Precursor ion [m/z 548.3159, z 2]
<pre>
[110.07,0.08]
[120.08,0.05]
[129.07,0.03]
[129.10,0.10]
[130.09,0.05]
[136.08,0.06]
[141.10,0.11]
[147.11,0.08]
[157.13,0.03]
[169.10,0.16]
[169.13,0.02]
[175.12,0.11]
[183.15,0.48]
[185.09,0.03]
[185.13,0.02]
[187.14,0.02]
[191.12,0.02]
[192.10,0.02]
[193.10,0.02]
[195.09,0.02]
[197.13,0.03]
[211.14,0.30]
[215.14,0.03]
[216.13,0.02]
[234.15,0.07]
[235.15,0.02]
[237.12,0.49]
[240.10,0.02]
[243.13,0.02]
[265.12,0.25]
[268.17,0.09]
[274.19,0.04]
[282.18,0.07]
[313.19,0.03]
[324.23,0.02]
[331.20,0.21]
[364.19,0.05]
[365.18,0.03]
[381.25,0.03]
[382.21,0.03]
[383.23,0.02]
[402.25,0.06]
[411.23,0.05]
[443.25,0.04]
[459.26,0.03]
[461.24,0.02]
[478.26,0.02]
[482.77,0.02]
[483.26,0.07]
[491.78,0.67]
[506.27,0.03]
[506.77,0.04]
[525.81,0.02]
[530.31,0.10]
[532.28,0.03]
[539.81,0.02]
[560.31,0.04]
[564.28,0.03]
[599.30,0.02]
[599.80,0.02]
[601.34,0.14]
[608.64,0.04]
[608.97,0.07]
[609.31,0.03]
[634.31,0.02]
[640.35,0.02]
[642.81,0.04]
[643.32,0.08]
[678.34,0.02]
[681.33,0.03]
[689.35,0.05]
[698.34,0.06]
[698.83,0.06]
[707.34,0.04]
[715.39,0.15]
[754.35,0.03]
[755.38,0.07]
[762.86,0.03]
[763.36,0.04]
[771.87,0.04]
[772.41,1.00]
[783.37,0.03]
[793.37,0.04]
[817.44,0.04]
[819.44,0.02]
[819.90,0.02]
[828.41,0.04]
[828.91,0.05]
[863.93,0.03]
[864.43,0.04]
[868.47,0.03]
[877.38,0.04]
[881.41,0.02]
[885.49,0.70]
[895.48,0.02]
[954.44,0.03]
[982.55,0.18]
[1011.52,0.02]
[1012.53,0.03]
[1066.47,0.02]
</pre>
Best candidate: LPLGNAQQVR [0.99]
Modifications: none
Elemental formula: C47H82N16O14
Precursor mass error: -2.2 ppm
Intensity explained: 53%
Cleavages seen: 9 of 9
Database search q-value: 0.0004
Order not fixed by the main ion series: none
Fragment ions: 175.12 = y1, 183.15 = a2, 211.14 = b2, 268.17 = int. PLG, 274.19 = y2, 324.23 = b3, 381.25 = b4, 382.21 = int. PLGN, 402.25 = y3, 443.25 = y8++, 483.26 = y9-NH3++, 491.78 = y9++, 530.31 = y4, 601.34 = y5, 715.39 = y6, 755.38 = y7-NH3, 772.41 = y7, 868.47 = y8-NH3, 885.49 = y8, 982.55 = y9

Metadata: For digestion, trypsin was used. The instrument was Orbitrap Fusion Lumos, and the fragmentation method was HCD.